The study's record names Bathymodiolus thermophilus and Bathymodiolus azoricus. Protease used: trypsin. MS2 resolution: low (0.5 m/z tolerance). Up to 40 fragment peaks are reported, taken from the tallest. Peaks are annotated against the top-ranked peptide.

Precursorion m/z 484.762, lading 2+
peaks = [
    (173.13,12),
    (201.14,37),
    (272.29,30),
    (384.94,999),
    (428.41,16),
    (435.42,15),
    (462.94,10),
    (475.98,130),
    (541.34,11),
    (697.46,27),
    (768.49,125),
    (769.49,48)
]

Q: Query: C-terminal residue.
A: Residue: arginine (R).

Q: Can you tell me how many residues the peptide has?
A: Residues: 9.

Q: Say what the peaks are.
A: 272.29: y2 +PR, 768.49: y7, 384.94: y7^2, 201.14: b2 +VT, 541.34: b5 +PQD, 697.46: b7 +GV, 173.13: a2, 475.98: precursor-H2O^2, 769.49: y7 iso1

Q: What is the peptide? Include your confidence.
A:
* VTPQDGVPR | near certain